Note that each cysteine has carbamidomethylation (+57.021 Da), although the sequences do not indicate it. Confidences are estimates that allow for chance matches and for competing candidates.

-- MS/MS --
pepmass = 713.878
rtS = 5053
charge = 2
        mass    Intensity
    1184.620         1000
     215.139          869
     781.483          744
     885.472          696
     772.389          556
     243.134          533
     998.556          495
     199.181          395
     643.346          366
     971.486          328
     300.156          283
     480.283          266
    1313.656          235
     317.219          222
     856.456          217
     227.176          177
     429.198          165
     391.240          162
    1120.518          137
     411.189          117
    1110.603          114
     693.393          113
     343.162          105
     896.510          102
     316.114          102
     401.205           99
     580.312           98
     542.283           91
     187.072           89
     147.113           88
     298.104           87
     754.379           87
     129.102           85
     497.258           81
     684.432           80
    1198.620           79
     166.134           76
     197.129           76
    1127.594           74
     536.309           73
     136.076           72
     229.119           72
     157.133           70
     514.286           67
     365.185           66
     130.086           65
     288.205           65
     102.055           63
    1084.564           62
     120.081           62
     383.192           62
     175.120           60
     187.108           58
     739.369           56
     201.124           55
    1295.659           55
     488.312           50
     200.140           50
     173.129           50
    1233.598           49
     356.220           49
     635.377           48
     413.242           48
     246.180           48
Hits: {"LEGELLEYYGLK": "99%"}
Elemental formula: C67H103N13O21; Calculated mass: 1425.7391 Da; Share of listed intensity explained: 63%; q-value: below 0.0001; From protein: Protein chup1 (KIW84_022918, A0A9D4YBM3); Position in protein: 147-158
Fragment annotation:
102.055	immonium E
129.102	y1-H2O
130.086	y1-NH3
136.076	immonium Y
147.113	y1
187.072	int(EG)
215.139	a2
243.134	b2
298.104	int(EGE-H2O)
300.156	b3
316.114	int(EGE)
317.219	y3
356.220	int(ELL)
401.205	a4
411.189	b4-H2O
413.242	int(GELL)
429.198	b4
480.283	y4
514.286	a5
542.283	b5
643.346	y5
754.379	y6-H2O
772.389	y6
885.472	y7
998.556	y8
1127.594	y9
1184.620	y10
1295.659	y11-H2O
1313.656	y11
Likely co-fragmented peptide: IIAGTAANM[Oxidation]GIDVDPPVLEVK/3 at m/z 713.72, with b2 227.176, y2 246.180, y4 488.312, y6 684.432, y7 781.483, y8 896.510, y10 1110.603

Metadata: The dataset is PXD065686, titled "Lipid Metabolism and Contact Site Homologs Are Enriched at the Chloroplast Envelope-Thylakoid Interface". The specimen is from Lathyrus oleraceus. Recorded for this sample: material: chloroplast membrane fraction; extract: sucrose gradient membrane fraction, in-gel tryptic digest. The proteins had been digested by trypsin. Which instrument? Orbitrap Eclipse.